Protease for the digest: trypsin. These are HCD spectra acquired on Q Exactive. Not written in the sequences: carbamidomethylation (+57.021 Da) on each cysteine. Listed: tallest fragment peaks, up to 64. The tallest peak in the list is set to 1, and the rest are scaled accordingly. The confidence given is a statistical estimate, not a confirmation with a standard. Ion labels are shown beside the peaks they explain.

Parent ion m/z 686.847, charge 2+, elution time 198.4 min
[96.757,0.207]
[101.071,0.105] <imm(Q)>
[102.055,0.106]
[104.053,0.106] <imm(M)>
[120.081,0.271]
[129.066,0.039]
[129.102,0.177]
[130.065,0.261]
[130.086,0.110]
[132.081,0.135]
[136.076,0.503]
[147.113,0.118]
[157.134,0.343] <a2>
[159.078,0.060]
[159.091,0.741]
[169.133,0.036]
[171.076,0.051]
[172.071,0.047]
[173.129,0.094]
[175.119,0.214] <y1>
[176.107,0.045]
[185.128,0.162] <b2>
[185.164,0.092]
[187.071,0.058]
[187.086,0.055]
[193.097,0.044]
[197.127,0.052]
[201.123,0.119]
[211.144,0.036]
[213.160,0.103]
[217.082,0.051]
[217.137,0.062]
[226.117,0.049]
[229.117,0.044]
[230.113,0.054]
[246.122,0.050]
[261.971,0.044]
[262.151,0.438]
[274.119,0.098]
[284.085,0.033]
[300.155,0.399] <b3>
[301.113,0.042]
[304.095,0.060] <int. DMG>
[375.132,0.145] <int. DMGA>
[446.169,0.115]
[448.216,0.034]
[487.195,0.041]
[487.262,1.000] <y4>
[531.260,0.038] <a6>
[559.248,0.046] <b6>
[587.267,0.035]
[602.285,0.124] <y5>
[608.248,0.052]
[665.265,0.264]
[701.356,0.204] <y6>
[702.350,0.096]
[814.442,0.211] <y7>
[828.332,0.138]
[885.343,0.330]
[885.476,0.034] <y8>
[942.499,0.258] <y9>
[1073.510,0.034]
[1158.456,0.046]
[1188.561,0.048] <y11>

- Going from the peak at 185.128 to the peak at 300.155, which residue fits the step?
  For a gap of 115.027, the match is aspartate (D), with residue mass 115.027.

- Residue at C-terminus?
  Arginine [R].

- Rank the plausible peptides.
  AIDMGAIVDPSQR 0.99
Likely co-fragmented peptide: AGTSTQVGVVSWGYGCADSR [z=3] - 129.066 -> b2; 230.113 -> b3; 262.151 -> y2; 448.216 -> y4; 608.248 -> y5; 665.265 -> y6; 828.332 -> y7; 1158.456 -> y10